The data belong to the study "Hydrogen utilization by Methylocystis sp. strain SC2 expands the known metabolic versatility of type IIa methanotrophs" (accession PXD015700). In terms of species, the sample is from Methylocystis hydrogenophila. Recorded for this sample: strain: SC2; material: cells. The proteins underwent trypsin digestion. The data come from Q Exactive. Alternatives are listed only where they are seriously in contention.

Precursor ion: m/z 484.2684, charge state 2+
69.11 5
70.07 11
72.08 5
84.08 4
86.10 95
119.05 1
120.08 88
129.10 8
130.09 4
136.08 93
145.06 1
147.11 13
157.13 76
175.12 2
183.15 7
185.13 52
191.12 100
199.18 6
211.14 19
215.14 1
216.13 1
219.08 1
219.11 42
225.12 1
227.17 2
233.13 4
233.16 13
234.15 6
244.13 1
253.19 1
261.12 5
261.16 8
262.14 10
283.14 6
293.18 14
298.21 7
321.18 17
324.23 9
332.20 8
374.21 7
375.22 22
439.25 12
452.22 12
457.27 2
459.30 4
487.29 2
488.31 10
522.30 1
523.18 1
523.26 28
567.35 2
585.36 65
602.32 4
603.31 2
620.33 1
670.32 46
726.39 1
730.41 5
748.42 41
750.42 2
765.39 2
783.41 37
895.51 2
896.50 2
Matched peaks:
m/z 147.11: y1
m/z 234.15: y2
m/z 321.18: y3
m/z 452.22: y4
m/z 523.26: y5
m/z 670.32: y6
m/z 783.41: y7
m/z 896.50: y8
m/z 185.13: b2
m/z 298.21: b3
m/z 129.10: y1-H2O
m/z 130.09: y1-NH3
m/z 216.13: y2-H2O
m/z 765.39: y7-H2O
m/z 157.13: a2
m/z 191.12: FA-CO internal
m/z 199.18: LL-CO internal
m/z 219.08: MS internal
m/z 219.11: FA internal
m/z 227.17: LL internal
m/z 233.16: LF-CO internal
m/z 261.16: LF internal
m/z 332.20: LFA internal
m/z 84.08: Imm-K-NH3
m/z 86.10: Imm-L/I
m/z 120.08: Imm-F
Call: ALLFAMSSK (very strong, 99%)
Explained intensity: 64%; Bond coverage: 8 of 8; Protein match: Formylmethanofuran--tetrahydromethanopterin formyltransferase (fhcD, A0ABX6ELI2); Neutral mass: 966.522 Da; Order not fixed by the main ion series: none